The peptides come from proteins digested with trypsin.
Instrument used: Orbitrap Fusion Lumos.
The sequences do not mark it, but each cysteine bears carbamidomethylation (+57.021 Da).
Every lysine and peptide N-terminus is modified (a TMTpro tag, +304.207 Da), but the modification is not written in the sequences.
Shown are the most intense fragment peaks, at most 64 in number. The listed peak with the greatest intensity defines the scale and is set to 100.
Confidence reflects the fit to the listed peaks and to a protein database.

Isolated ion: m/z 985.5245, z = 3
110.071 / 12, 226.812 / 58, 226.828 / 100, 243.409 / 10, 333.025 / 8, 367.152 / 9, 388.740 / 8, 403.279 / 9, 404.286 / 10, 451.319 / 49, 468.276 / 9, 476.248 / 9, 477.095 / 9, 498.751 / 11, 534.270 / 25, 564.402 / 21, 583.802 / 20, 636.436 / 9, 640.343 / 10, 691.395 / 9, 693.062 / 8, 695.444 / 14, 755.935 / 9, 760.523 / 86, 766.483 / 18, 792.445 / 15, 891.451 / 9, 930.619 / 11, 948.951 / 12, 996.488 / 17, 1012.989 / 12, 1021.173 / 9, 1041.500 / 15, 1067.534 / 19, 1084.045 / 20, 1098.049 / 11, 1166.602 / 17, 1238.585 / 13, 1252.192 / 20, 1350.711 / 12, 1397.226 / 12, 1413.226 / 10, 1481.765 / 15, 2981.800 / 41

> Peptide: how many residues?
21 residues.

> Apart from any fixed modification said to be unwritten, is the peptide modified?
Negative.

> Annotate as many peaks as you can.
- 451.319: y1 +K
- 564.402: y2 +L
- 760.523: y4 +PV
- 930.619: y6 +GL
- 468.276: b1 +Y
- 996.488: b6
- 1067.534: b7 +A
- 1166.602: b8 +V
- 1350.711: b10 +LA
- 1481.765: b11 +M
- 891.451: b13^2 +YH
- 948.951: b14^2 +D
- 1012.989: b15^2 +Q
- 1041.500: b16^2 +G
- 1098.049: b17^2 +L
- 110.071: H immonium

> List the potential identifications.
* YLDNADAVLAMYHDQGLPVLK	90%

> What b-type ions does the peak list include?
b1, b6, b7, b8, b10, b11, b13, b14, b15, b16 and b17.

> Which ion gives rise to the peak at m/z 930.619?
m/z 930.619 is y6: the last 6 residues (GLPVLK), charge 1+.